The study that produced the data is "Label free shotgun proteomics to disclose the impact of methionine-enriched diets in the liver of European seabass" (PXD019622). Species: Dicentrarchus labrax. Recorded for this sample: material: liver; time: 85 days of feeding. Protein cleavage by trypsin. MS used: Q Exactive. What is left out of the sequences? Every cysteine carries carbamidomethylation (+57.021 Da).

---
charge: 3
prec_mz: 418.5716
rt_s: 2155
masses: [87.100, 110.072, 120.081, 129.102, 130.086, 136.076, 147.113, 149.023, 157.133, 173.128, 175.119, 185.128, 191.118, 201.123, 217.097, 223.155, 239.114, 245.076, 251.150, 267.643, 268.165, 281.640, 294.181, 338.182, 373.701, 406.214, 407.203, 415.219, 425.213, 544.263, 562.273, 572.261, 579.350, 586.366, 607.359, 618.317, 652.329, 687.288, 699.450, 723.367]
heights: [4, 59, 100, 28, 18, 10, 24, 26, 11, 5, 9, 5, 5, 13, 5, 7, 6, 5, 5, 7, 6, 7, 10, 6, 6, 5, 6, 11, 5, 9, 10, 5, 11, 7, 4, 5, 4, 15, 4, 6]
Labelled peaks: y1 +K (147.113), y2 +F (294.181), y5 +ATL (579.350), b2 +HT (239.114), b3 +V (338.182), b4 +S (425.213), b5 +H (562.273), b5++ (281.640), b7++ +IA (373.701), y1-H2O (129.102), y1-NH3 (130.086), b4-H2O (407.203), b5-H2O (544.263), b8-H2O++ (415.219), internal-IA-CO (157.133), internal-TV-CO (173.128), internal-IA (185.128), internal-TV (201.123), internal-HI-CO (223.155), internal-HI (251.150), imm. H (110.072), imm. F (120.081)
Peptide: HTVSHIATLFK
Chance of being right: 0.99
Molecular formula: C58H92N16O15; Calculated mass: 1252.6928 Da; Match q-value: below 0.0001; Organism: Dicentrarchus labrax; Order not fixed by the main ion series: H1-T2, T8-L9